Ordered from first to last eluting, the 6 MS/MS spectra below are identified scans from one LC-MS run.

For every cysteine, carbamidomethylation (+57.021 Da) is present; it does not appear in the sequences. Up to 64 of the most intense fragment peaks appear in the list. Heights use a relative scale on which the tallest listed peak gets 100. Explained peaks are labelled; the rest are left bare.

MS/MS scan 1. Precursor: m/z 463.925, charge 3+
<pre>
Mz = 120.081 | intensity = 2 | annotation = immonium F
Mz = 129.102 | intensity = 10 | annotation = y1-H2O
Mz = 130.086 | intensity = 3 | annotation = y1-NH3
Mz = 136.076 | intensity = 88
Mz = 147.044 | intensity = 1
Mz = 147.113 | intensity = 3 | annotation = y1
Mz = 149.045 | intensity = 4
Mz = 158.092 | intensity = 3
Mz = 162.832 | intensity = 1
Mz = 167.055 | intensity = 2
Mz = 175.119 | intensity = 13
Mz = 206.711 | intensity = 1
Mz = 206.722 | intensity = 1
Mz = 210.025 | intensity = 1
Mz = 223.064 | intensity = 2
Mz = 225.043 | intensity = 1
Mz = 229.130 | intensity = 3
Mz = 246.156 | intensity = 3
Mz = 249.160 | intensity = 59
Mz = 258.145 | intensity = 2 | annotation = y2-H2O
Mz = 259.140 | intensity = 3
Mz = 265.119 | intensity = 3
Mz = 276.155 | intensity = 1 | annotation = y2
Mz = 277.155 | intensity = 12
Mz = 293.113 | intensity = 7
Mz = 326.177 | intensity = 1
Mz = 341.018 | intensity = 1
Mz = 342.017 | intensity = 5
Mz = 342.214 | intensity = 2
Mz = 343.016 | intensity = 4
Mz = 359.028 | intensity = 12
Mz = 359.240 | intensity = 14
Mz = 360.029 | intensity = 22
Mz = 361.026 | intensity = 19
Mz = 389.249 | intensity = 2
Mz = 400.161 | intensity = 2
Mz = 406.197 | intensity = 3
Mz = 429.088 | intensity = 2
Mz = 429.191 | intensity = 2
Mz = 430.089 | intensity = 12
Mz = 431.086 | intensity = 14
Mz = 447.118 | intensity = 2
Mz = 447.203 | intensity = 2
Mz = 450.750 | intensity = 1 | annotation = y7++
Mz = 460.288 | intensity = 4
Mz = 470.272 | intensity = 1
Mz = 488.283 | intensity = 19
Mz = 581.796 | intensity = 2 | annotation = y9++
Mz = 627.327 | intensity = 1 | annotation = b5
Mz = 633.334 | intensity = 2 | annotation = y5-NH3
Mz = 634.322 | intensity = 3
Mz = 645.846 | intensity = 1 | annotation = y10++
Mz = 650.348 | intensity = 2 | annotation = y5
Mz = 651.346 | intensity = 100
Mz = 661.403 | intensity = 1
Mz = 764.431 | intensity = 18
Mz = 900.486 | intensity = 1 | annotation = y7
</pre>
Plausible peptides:
- VKDFHINFLEK | good, 90%
Probable second peptide in the scan: YLYEIAR (2+, m/z 464.25): y1 175.119, y2 246.156, b2 277.155, y3 359.240, y4 488.283, y5 651.346, y6 764.431

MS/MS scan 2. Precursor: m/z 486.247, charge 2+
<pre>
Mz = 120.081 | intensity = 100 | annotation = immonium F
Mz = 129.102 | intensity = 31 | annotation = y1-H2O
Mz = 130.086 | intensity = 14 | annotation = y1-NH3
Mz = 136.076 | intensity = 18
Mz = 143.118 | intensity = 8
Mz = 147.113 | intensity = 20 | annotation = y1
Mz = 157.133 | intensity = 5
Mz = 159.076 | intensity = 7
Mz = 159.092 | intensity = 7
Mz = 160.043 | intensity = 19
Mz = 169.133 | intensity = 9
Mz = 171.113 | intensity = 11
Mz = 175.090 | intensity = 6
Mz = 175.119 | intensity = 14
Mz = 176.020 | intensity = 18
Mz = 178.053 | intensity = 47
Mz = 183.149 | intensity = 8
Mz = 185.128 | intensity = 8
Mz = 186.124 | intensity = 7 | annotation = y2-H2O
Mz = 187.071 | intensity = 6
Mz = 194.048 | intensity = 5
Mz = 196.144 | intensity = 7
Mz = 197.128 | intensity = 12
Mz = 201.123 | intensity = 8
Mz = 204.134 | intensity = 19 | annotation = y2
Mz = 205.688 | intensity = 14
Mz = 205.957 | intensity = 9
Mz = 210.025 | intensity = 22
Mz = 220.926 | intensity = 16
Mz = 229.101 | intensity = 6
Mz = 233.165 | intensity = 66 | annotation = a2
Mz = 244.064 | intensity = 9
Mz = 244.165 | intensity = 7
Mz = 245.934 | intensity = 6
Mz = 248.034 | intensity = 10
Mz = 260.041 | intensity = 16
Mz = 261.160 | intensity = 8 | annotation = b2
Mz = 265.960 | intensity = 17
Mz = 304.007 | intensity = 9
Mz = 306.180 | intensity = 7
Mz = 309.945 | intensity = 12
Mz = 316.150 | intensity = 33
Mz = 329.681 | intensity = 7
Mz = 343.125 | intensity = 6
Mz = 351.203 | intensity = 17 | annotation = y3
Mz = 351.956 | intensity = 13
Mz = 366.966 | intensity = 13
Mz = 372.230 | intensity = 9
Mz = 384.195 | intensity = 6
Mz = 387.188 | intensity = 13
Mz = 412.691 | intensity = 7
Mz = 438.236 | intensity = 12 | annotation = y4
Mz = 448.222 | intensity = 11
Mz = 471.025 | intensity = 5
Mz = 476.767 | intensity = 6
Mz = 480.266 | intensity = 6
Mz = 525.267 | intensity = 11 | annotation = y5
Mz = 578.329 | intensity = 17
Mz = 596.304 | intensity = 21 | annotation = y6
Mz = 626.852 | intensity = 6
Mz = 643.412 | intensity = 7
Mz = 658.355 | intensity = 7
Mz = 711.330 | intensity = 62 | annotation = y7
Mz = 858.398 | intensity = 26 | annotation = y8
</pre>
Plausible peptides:
- LFDASSFGK | firm, 99%

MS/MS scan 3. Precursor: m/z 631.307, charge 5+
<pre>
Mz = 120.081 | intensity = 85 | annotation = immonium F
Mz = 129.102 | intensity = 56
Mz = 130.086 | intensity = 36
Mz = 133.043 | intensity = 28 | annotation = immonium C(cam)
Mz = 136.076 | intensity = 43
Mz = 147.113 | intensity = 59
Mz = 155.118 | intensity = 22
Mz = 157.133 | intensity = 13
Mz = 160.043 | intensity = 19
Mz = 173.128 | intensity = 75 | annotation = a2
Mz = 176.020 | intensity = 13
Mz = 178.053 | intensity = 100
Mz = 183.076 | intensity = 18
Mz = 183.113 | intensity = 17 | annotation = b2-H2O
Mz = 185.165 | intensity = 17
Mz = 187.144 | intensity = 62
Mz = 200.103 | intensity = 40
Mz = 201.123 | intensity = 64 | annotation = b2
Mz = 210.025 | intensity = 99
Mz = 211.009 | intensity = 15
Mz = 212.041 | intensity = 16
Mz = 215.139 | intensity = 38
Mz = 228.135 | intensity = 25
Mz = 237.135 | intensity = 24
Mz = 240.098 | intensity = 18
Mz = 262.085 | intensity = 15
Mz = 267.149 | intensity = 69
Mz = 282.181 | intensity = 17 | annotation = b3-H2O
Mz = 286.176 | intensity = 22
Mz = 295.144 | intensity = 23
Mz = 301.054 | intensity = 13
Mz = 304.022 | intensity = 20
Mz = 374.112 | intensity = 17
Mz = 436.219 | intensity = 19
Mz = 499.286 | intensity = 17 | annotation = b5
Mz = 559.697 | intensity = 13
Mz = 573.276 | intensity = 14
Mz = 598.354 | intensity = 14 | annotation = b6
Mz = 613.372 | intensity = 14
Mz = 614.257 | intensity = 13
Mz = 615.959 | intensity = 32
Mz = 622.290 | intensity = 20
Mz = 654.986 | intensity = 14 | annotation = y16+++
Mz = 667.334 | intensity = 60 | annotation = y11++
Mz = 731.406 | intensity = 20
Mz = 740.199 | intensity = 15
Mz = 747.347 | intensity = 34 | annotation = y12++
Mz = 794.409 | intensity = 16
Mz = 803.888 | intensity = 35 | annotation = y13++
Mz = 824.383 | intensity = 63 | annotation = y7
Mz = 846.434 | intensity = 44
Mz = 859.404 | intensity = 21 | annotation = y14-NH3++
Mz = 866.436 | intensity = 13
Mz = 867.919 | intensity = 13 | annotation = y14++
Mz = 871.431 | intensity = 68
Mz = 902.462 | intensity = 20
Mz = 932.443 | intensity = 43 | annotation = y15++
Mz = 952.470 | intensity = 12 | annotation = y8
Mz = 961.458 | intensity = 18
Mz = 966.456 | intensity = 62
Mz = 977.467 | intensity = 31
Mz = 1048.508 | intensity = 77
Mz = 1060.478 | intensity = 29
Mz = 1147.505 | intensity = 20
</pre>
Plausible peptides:
- VTVQAVTCETTVEQLCPFHKPASHCPR | good, 90%

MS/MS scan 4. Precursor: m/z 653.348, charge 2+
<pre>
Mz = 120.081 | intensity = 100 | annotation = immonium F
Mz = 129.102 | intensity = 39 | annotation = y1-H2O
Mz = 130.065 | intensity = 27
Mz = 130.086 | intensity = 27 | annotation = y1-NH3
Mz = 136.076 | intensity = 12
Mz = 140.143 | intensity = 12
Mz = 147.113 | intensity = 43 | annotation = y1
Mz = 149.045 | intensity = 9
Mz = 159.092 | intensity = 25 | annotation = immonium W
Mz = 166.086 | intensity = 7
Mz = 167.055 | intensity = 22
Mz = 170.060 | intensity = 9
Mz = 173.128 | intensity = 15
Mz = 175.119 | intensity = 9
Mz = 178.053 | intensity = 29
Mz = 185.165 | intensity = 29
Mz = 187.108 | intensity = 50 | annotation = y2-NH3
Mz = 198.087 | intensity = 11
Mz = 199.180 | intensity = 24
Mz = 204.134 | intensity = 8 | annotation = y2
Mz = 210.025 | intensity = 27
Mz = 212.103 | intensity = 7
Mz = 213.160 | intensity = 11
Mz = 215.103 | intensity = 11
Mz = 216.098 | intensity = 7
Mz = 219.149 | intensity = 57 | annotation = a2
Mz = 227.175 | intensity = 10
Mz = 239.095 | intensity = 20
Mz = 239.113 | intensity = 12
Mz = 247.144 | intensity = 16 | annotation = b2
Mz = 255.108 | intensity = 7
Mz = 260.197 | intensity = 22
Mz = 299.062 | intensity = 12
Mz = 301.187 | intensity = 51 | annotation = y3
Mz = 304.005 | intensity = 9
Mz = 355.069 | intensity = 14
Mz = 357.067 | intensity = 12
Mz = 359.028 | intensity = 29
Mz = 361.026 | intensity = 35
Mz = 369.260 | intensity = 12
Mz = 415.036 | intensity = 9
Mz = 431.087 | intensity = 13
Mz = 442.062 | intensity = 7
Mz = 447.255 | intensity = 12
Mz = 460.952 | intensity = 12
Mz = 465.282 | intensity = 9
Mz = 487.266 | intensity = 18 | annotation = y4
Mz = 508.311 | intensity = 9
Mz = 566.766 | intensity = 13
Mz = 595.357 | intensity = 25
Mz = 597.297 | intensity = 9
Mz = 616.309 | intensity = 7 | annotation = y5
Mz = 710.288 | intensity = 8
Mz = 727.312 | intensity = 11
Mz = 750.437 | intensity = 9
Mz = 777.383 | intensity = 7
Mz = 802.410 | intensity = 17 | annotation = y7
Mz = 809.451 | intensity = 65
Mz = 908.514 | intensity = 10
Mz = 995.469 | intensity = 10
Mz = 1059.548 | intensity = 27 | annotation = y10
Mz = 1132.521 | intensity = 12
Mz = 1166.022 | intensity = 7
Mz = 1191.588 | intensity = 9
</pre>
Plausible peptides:
- VFGSLSVEWPGK | firm, 99%

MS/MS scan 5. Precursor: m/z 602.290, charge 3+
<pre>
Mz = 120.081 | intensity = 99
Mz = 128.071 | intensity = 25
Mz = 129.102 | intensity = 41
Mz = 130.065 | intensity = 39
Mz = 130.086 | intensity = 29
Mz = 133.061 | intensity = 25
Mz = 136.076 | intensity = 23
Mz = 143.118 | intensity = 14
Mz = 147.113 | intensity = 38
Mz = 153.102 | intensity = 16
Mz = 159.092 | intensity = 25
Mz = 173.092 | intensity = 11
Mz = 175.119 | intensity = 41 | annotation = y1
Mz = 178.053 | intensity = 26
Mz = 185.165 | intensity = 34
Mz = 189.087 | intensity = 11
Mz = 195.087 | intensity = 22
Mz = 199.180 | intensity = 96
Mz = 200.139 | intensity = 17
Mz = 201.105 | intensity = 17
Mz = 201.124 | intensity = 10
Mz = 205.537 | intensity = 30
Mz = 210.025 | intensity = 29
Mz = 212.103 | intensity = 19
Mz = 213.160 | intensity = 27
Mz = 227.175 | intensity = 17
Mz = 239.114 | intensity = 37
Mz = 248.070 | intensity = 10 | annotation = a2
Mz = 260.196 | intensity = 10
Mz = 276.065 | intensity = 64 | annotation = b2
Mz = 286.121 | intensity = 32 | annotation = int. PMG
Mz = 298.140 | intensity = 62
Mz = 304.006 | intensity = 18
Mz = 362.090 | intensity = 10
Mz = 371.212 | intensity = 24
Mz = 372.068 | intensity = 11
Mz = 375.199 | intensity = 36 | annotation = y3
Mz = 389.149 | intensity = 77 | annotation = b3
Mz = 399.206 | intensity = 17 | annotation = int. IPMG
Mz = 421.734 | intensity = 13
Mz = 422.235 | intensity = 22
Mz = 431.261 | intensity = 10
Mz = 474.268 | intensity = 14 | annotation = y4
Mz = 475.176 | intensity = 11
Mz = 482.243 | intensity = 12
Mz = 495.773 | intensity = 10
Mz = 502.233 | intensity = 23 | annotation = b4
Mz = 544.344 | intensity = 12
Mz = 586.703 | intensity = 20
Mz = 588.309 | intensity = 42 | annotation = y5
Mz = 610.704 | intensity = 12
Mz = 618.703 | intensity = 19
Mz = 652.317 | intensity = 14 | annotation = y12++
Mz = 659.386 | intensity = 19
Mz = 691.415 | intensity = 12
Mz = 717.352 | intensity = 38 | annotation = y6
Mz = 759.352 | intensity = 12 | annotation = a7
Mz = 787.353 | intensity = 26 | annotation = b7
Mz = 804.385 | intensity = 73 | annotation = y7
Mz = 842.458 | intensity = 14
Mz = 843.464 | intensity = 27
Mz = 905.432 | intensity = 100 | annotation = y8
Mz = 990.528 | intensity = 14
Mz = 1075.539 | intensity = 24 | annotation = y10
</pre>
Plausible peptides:
- DCLIPMGITSENVAER | firm, 99%

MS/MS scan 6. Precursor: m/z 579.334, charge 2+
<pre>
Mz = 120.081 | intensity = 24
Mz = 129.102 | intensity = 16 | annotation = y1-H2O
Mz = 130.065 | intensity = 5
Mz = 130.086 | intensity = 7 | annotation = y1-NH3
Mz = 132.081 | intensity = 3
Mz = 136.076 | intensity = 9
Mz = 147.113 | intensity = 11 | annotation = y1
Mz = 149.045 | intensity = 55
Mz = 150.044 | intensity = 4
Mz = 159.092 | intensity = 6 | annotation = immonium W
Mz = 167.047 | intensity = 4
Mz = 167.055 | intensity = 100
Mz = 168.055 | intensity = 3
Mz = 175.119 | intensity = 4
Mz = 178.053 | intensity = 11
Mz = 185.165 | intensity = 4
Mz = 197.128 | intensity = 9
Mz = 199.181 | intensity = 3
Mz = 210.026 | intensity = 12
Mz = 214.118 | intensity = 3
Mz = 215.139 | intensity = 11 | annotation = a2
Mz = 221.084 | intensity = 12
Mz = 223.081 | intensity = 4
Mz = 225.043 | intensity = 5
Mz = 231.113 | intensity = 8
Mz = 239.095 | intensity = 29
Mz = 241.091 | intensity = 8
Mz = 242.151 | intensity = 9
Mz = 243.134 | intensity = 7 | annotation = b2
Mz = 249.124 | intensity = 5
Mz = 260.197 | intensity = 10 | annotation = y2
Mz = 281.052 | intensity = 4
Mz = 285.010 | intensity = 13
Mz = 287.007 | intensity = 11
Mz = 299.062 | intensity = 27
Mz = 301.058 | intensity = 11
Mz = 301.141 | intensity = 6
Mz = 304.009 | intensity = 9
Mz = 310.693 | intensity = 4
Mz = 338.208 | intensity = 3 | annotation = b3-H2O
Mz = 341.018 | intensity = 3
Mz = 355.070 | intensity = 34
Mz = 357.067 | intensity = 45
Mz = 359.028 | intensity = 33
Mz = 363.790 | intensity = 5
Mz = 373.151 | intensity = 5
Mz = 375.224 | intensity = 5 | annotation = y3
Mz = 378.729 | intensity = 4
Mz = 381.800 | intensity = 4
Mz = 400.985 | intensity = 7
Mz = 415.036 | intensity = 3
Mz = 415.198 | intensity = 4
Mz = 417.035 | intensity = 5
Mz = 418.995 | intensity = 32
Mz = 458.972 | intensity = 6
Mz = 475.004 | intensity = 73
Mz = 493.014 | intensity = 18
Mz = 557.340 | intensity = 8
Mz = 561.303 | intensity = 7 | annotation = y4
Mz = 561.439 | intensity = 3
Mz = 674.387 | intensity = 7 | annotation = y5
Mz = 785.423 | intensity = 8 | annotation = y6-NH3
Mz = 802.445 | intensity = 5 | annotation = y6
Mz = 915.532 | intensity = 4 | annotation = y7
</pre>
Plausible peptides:
- ELLQLWDLK | good, 90%

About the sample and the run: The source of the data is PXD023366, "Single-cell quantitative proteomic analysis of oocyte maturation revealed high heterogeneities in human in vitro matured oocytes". Sample from Homo sapiens. Sample conditions: material: oocyte (single cell); time: germinal vesicle stage; treatment: none (immature). Proteins were cut into peptides with trypsin. The instrument in this experiment was Q Exactive HF; ions were fragmented by HCD.